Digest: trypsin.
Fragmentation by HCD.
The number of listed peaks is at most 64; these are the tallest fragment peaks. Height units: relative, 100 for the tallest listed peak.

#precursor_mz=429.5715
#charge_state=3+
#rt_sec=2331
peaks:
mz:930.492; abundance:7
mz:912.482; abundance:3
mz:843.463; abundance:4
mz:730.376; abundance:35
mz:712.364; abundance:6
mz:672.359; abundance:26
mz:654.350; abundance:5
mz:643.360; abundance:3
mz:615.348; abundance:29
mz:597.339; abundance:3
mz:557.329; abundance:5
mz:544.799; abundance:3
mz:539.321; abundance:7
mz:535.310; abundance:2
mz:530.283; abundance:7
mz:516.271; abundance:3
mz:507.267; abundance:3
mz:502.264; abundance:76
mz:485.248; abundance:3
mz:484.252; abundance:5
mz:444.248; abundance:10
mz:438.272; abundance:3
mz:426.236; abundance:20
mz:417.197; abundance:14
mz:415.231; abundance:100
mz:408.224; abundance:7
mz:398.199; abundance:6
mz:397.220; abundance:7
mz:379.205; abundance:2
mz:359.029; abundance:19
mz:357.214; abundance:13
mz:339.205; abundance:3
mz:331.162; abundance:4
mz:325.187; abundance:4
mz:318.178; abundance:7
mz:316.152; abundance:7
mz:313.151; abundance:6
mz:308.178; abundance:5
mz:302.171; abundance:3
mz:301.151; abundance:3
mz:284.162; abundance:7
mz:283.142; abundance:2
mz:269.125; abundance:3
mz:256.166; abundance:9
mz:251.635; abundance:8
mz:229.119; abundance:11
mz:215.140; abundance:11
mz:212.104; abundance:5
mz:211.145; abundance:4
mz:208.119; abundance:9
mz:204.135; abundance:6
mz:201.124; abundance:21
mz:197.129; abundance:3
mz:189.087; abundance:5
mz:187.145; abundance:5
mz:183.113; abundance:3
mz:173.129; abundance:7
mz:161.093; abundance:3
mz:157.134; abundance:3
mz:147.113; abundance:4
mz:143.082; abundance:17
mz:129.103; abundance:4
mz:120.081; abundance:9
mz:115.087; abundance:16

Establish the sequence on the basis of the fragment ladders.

Precursor (3+) at m/z 429.5715: neutral mass 1285.693 Da.

y series, C-terminal end first, starting from the mass of water plus a proton (19.018):
y1 147.113: +128.095 = K
y2 204.135: +57.022 = G
y3 318.178: +114.043 = N
y4 415.231: +97.053 = P
y5 502.264: +87.033 = S
y6 615.348: +113.084 = L/I
y7 730.376: +115.028 = D
y8 843.463: +113.087 = L/I
y9 930.492: +87.029 = S
Interval from the last y ion to the full peptide (MH+): 356.21 = a gap of unknown composition

b ions in order from the N-terminus, measured from a proton (1.007):
b2 143.082: +142.075 = perhaps A + A
b3 256.166: +113.084 = L/I
b4 357.214: +101.048 = T
b5 444.248: +87.034 = S
b6 557.329: +113.081 = L/I
b7 672.359: +115.030 = D

From these steps alone: {142.075}LTSLDLSPNGK. Leu and Ile weigh the same, so both are written L.

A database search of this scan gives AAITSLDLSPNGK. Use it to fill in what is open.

142.075: AA, 142.074 by calculation
Peptide mass: 1285.688 Da (calculated).

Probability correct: 99%
Peak assignments: y1 = 147.113, y2 = 204.135, y3 = 318.178, y4 = 415.231, y4^2 = 208.119, y5 = 502.264, y5^2 = 251.635, y6 = 615.348, y6^2 = 308.178, y7 = 730.376, y8 = 843.463, y9 = 930.492, y10^2 = 516.271, b2 = 143.082, b3 = 256.166, b4 = 357.214, b5 = 444.248, b6 = 557.329, b7 = 672.359, y1-H2O = 129.103, y3-NH3 = 301.151, y4-H2O = 397.220, y5-H2O = 484.252, y6-H2O = 597.339, y7-H2O = 712.364, y9-H2O = 912.482, y10-H2O^2 = 507.267, b4-H2O = 339.205, b5-H2O = 426.236, b6-H2O = 539.321, b7-H2O = 654.350, a2 = 115.087, TS-CO internal = 161.093, SL-CO internal = 173.129, SL-H2O internal = 183.113, IT-CO internal = 187.145, TS internal = 189.087, IT-H2O internal = 197.129, SL internal = 201.124, PN internal = 212.104, IT internal = 215.140, LD internal = 229.119, PNG internal = 269.125, ITS-H2O internal = 284.162, ITS internal = 302.171, SLD internal = 316.152, TSLD internal = 417.197